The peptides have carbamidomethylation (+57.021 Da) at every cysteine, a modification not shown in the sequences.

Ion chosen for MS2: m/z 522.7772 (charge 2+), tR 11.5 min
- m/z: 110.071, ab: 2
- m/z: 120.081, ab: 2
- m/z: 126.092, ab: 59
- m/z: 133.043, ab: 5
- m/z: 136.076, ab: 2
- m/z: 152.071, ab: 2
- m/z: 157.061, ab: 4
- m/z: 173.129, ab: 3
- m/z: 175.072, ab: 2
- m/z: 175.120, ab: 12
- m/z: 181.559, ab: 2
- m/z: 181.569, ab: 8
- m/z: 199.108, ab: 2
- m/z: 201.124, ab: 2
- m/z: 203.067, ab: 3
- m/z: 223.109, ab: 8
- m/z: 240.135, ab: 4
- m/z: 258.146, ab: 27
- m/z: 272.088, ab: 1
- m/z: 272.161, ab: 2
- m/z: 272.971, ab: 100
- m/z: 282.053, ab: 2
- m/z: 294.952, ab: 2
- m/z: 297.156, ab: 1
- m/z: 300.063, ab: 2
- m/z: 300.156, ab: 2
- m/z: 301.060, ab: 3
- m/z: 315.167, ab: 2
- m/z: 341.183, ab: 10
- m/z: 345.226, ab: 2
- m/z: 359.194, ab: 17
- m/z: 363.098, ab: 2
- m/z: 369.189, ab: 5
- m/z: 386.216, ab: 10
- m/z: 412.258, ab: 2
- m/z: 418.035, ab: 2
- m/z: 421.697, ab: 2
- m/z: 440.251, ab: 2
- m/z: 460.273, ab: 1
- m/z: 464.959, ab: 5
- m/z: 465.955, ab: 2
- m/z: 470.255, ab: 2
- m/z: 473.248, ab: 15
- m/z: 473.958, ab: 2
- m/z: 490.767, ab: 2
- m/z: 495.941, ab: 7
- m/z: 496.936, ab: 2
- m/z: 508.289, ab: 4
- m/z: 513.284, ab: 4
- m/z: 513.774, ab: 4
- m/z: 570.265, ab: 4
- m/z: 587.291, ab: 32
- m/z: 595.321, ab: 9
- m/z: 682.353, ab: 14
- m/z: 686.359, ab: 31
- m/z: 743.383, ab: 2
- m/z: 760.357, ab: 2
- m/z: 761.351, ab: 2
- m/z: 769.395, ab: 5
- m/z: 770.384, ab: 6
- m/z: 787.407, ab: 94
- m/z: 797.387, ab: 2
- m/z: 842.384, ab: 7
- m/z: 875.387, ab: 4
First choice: SK[Acetyl]TVNSPNR
Confidence: 98%
Theoretical neutral mass: 1043.5360 Da | Precursor error: +3.7 ppm | Intensity explained: 60% | Bonds covered: 6 of 8 | From protein: Protein PAL1 (PAL1, Q05518) | Position in protein: 434-442 | Organism: Saccharomyces cerevisiae | Neutral mass: 1043.540 Da | Order taken from the database: S1-K2, P7-N8
Annotated peaks: y1+ 175.12, y3+ 386.22, y4+ 473.25, y5+ 587.29, y6+ 686.36, y7+ 787.41, b2+ 258.15, b3+ 359.19, y3-NH3+ 369.19, y5-NH3+ 570.27, y7-H2O+ 769.40, y7-NH3+ 770.38, y8-H2O++ 470.26, b2-H2O+ 240.14, b3-H2O+ 341.18, b4-H2O+ 440.25, p-H2O++ 513.77, internal TV-CO 173.13, internal TV 201.12, internal K[Acetyl]T 272.16, internal TVN-H2O 297.16, internal TVN 315.17, imm(K(ac)-NH3) 126.09

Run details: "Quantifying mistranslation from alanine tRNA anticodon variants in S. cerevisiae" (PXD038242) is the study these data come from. Taxon: Saccharomyces cerevisiae. Recorded for this sample: material: cells; medium: medium lacking leucine and uracil. enzyme=trypsin. Data were collected with HCD fragmentation on Orbitrap Eclipse.